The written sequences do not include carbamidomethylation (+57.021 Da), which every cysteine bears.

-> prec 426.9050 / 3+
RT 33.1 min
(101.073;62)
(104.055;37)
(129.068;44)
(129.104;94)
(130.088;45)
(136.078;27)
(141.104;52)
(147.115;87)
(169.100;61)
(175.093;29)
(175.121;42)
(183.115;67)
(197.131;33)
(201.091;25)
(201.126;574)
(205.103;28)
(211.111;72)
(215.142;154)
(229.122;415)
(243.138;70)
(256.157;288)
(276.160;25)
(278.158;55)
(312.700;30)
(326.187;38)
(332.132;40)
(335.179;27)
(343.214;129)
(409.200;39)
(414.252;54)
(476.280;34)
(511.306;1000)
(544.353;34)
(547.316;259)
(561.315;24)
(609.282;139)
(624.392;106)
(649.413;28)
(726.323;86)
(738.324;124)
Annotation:
  147.115 y1
  278.158 b5^2
  130.088 y1-NH3
  104.055 imm(M)
Candidate: EKLSPVLAM[+15.9949]M[+15.9949]K
Conf.: toss-up
Could also be: TLVNGLAFADEK via the M+1 peak (long shot)
The evidence is split between these peptides.
Neutral mass: 1277.693 Da

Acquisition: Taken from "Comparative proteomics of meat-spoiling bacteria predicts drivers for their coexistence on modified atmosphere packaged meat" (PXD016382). Sample conditions: material: bacterial cells; medium: meat simulation medium; time: exponential growth phase. The protease used was trypsin. Recorded with HCD fragmentation (instrument: Q Exactive HF-X).